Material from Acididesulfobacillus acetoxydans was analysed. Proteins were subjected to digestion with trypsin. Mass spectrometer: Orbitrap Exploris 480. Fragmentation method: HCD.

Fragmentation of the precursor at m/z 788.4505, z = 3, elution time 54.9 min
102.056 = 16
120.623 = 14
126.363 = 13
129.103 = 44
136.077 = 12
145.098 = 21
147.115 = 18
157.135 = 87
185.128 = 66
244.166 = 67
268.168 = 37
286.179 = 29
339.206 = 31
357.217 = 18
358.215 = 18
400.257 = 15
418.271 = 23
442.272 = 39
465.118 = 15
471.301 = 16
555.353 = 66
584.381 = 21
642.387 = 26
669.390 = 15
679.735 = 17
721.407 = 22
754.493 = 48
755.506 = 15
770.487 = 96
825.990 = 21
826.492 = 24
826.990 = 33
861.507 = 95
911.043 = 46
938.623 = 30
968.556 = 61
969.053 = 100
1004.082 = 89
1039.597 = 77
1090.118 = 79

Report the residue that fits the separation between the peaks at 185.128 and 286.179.
A residue mass of 101.048, that of threonine (T), matches the observed gap of 101.051.

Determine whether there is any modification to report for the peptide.
None to report.

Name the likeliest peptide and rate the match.
ALTAADVAVNRVEDALGLLLNPK
Probability correct: 0.99

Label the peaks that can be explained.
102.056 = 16 [E immonium]
120.623 = 14 [unassigned]
126.363 = 13 [unassigned]
129.103 = 44 [y1-H2O]
136.077 = 12 [unassigned]
145.098 = 21 [unassigned]
147.115 = 18 [y1]
157.135 = 87 [a2]
185.128 = 66 [b2]
244.166 = 67 [y2]
268.168 = 37 [b3-H2O]
286.179 = 29 [b3]
339.206 = 31 [b4-H2O]
357.217 = 18 [b4]
358.215 = 18 [y3]
400.257 = 15 [unassigned]
418.271 = 23 [unassigned]
442.272 = 39 [unassigned]
465.118 = 15 [unassigned]
471.301 = 16 [y4]
555.353 = 66 [unassigned]
584.381 = 21 [y5]
642.387 = 26 [unassigned]
669.390 = 15 [unassigned]
679.735 = 17 [unassigned]
721.407 = 22 [unassigned]
754.493 = 48 [y7]
755.506 = 15 [unassigned]
770.487 = 96 [unassigned]
825.990 = 21 [y15 2+]
826.492 = 24 [y15 2+ M+1]
826.990 = 33 [y15 2+ M+2]
861.507 = 95 [y16 2+]
911.043 = 46 [y17 2+]
938.623 = 30 [y9]
968.556 = 61 [y18 2+]
969.053 = 100 [y18 2+ M+1]
1004.082 = 89 [y19 2+]
1039.597 = 77 [y20 2+]
1090.118 = 79 [y21 2+]

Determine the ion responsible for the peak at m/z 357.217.
That's b4 at m/z 357.217, in other words the first 4 residues (ALTA), charge 1+.